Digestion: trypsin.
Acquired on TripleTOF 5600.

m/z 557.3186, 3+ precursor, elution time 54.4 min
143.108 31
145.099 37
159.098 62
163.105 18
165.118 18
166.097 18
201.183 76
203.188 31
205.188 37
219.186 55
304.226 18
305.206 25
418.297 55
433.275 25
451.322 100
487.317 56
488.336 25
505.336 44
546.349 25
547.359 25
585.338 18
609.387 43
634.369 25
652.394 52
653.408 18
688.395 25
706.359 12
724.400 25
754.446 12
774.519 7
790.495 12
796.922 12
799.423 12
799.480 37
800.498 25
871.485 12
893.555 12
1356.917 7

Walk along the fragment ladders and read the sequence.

The neutral mass is 1668.934 Da for the 3+ precursor at m/z 557.3186.

The y ions, taken from the C-terminus, build up from water plus a proton (19.018):
y1 451.322: +432.304 = K(+304.21)
y3 609.387: +158.065 = possibly A + S, or G + T (order not shown)
y4 724.400: +115.013 = D
y5 871.485: +147.085 = F
Remainder from the last y ion to MH+: 798.46 = a stretch that the mass alone does not identify

b fragments, read from the N-terminus, starting with one proton (1.007):
b1 418.297: +417.290 = L/I with the terminal +304.21
b2 505.336: +87.039 = S
b3 652.394: +147.058 = F
b4 799.480: +147.086 = F

Sequence with mass gaps: (+304.21)-LSFFFD[gap 158.065]K(+304.21). Any L could be I.

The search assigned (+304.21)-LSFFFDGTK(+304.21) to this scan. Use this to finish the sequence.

158.065: GT, 158.069 by calculation
Peptide mass: 1668.934 Da (calculated).

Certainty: very strong, 99%
Peaks accounted for: 451.322 = y1; 487.317 = b2-H2O; 418.297 = b1; 652.394 = b3; 505.336 = b2; 609.387 = y3; 799.480 = b4; 724.400 = y4; 871.485 = y5